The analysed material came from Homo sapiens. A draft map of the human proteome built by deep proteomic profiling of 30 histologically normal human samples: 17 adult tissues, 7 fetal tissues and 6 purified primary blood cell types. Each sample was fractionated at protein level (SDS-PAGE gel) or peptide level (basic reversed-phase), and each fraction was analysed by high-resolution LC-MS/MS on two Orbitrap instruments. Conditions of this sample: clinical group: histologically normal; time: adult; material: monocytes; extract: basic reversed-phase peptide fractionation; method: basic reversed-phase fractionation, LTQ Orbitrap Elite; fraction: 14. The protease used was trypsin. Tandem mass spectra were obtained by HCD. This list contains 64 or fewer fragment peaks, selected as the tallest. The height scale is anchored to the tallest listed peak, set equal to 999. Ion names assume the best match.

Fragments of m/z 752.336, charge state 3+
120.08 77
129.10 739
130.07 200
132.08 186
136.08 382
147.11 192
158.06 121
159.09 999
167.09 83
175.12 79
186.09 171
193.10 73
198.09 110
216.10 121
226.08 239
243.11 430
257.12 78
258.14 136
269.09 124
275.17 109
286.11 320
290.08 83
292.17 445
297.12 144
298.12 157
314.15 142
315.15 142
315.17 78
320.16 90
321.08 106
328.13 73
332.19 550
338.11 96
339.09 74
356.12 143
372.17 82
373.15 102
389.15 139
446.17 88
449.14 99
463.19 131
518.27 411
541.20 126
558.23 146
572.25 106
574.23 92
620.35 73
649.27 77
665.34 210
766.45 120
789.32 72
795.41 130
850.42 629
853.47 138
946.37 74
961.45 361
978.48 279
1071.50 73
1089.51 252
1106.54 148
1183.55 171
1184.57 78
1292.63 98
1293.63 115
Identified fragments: 147.11 -> y1, 275.17 -> y2, 332.19 -> y3, 518.27 -> y4, 665.34 -> y5, 850.42 -> y7, 978.48 -> y8, 1106.54 -> y9, 158.06 -> b1, 286.11 -> b2, 373.15 -> b3, 558.23 -> b5, 129.10 -> y1-H2O, 258.14 -> y2-NH3, 315.17 -> y3-NH3, 961.45 -> y8-NH3, 1089.51 -> y9-NH3, 269.09 -> b2-NH3, 356.12 -> b3-NH3, 541.20 -> b5-NH3, 946.37 -> b8-NH3, 186.09 -> int QG, 198.09 -> int QS-H2O, 216.10 -> int QS, 243.11 -> int NQ, 257.12 -> int QQ, 314.15 -> int QQG, 315.15 -> int QW, 372.17 -> int WGQ, 463.19 -> int QGYN, 120.08 -> Imm-F, 136.08 -> Imm-Y, 159.09 -> Imm-W
Best hit: [Carbamyl]-NQSQGYNQWQQGQFWGQK - 0.99
Modified residues: carbamylation on the N-terminus | Calculated monoisotopic mass: 2253.9940 Da | Bond coverage: 12 of 17 | Neutral mass: 2253.986 Da | Order not shown by the fragments: Q4-G5, Y6-W9, G12-Q13